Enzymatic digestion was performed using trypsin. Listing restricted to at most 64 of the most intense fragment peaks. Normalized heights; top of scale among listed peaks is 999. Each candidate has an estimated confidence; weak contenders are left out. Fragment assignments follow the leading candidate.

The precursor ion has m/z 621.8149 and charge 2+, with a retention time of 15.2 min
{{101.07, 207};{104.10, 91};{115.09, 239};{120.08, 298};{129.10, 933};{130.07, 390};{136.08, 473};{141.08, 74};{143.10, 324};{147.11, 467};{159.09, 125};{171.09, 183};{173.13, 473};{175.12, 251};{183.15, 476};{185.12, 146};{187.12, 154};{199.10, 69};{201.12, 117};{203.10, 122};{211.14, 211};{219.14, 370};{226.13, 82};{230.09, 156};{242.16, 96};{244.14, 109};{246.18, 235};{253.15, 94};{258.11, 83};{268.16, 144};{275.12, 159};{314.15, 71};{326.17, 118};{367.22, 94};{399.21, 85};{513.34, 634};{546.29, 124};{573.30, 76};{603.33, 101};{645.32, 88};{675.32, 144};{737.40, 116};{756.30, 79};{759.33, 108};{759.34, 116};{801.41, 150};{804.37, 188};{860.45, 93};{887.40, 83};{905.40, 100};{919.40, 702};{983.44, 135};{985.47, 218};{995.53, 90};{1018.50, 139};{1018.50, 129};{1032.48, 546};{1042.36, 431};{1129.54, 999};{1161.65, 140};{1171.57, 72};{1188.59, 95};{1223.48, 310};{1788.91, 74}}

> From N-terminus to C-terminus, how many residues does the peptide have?
It has 11 residues.

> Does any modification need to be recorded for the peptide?
The answer is no.

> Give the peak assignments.
y5 at 546.29 | y7 +EE at 804.37 | y8 +D at 919.40 | y9 +L at 1032.48 | y10 +P at 1129.54 | b2 +IP at 211.14 | b9 at 983.44 | PLD internal at 326.17

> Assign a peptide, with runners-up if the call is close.
IPLDEEGDNIK (0.99)